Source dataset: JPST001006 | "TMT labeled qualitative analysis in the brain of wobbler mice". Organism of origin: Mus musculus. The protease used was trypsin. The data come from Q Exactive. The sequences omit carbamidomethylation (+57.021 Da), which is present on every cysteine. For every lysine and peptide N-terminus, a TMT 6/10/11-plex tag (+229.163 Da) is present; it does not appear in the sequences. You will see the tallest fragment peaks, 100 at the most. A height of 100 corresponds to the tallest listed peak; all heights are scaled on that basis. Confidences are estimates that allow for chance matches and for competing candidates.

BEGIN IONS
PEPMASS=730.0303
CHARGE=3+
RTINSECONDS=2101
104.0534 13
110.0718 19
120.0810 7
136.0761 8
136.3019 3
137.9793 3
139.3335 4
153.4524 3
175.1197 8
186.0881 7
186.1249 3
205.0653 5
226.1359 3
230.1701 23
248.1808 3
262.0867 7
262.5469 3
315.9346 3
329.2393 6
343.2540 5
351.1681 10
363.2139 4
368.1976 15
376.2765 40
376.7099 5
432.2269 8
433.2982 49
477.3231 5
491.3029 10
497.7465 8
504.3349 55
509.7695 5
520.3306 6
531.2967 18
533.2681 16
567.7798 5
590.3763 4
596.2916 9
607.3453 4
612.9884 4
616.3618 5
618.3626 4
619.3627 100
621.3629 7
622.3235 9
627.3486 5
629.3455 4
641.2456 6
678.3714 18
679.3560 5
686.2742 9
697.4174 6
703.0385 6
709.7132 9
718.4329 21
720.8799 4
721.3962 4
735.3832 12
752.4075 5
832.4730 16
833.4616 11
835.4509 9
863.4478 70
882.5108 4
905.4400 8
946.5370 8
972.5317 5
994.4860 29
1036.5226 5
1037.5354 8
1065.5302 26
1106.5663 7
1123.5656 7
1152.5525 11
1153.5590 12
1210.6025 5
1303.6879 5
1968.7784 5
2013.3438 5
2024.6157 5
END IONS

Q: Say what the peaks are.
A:
- 376.2765: y1 +K
- 433.2982: y2 +G
- 504.3349: y3 +A
- 619.3627: y4 +D
- 718.4329: y5 +V
- 832.4730: y6 +N
- 1036.5226: y8 +GM[+15.9949]
- 1123.5656: y9 +S
- 329.2393: b1 +V
- 531.2967: b3 +SD
- 678.3714: b4 +F
- 735.3832: b5 +G
- 863.4478: b6 +Q
- 994.4860: b7 +M
- 1065.5302: b8 +A
- 1152.5525: b9 +S
- 972.5317: y8-CH4SO
- 509.7695: y8-H2O(2+)
- 835.4509: a6
- 1037.5354: a8
- 186.0881: internal-GQ
- 205.0653: internal-GM[+15.9949]
- 262.0867: internal-M[+15.9949]N
- 104.0534: imm. M
- 120.0810: imm. F
- 230.1701: whole tag
- 1153.5590: b9+i

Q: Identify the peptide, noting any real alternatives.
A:
- VSDFGQMASGM[+15.9949]NVDAGK, 0.99